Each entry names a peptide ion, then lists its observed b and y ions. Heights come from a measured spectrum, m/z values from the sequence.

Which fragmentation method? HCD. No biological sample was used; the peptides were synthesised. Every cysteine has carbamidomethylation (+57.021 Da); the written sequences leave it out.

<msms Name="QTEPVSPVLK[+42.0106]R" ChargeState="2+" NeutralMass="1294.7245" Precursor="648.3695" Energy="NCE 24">
<mz>175.119 230.114 327.719 345.224 359.156 371.235 458.309 469.295 533.816 555.277 642.309 654.430 741.462 840.530 937.583 1066.625 1167.673</mz>
<intensity>6 26 3 5 23 3 6 51 7 3 4 54 58 6 100 21 3</intensity>
<annotation>"y1" "b2" "y5^2" "y2" "b3" "y6^2" "y3" "y8^2" "y9^2" "b5" "b6" "y5" "y6" "y7" "y8" "y9" "y10"</annotation>
</msms>

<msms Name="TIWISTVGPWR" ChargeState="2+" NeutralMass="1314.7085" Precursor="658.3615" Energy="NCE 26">
<mz>175.119 215.139 401.218 458.251 514.302 515.273 551.296 601.334 614.341 715.389 802.421 915.505 1101.584</mz>
<intensity>4 25 33 11 11 37 23 4 19 16 100 44 61</intensity>
<annotation>"y1" "b2" "b3" "y3" "b4" "y4" "y9^2" "b5" "y5" "y6" "y7" "y8" "y9"</annotation>
</msms>

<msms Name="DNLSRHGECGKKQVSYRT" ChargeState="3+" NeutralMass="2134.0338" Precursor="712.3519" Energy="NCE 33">
<mz>230.077 441.246 526.262 586.294 613.819 625.330 627.786 691.833 706.851 723.353 753.389 755.863 775.381 805.397 881.484 896.947 909.417</mz>
<intensity>38 25 25 12 50 50 75 62 12 12 100 25 25 12 62 25 25</intensity>
<annotation>"b2" "y7^2" "y4" "b5" "y10^2" "y5" "b11^2" "b12^2" "y12^2" "b6" "y6" "b13^2" "y13^2" "b14^2" "y7" "y15^2" "b8"</annotation>
</msms>

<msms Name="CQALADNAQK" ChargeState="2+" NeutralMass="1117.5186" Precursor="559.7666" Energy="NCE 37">
<mz>147.113 275.171 289.096 346.208 360.134 460.251 473.218 575.278 646.315 659.282 759.400 830.437 958.495</mz>
<intensity>23 24 100 26 78 38 7 34 76 2 44 73 2</intensity>
<annotation>"y1" "y2" "b2" "y3" "b3" "y4" "b4" "y5" "y6" "b6" "y7" "y8" "y9"</annotation>
</msms>

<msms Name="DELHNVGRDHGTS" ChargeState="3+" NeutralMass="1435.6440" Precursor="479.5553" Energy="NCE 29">
<mz>106.050 207.098 245.077 264.119 358.161 401.178 414.702 461.230 471.723 495.220 518.744 540.253 587.273 596.794 609.263 615.784 661.316 666.308 708.331 729.327 828.396 942.439 1036.481</mz>
<intensity>19 15 72 3 4 4 4 3 31 8 10 100 19 72 5 49 3 20 3 7 6 12 4</intensity>
<annotation>"y1" "y2" "b2" "y3" "b3" "y4" "y8^2" "b8^2" "y9^2" "b4" "b9^2" "y10^2" "b10^2" "y11^2" "b5" "b11^2" "y12^2" "b12^2" "b6" "y7" "y8" "y9" "b9"</annotation>
</msms>